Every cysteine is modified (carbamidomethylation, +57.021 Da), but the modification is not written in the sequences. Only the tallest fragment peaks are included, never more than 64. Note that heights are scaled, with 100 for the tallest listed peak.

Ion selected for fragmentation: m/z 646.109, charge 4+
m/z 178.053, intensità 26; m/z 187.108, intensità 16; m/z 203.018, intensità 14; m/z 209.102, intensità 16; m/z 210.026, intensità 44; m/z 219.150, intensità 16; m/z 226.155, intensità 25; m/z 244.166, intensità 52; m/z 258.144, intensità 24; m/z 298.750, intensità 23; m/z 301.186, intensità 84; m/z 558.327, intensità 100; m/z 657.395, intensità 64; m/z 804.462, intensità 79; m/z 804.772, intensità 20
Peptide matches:
1. AVSPERLQELREQLQFVGSIGPK 90%
Modified residues: none; Monoisotopic mass: 2580.4024 Da; Share of listed intensity explained: 74%; Bond coverage: 6 of 22; Source protein: Uncharacterized protein (LtaPh_0508800, A0A640K953); Position in protein: 93-115; Stretches of unproven order: A1-S3, P4-Q15, G18-I20, P22-K23
Fragment matches: y6 = 558.33, y3 = 301.19, y8 = 804.46, y7 = 657.40, y2 = 244.17, y2-H2O = 226.16, b3 = 258.14, int. VS = 187.11

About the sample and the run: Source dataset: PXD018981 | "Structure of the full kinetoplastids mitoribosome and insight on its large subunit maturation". The study's record names Leishmania tarentolae and Trypanosoma cruzi cruzi. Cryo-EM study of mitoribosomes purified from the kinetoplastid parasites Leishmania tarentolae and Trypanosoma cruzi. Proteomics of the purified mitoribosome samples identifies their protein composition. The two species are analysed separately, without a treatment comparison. Digestion enzyme: trypsin. The measurements were made on Q Exactive.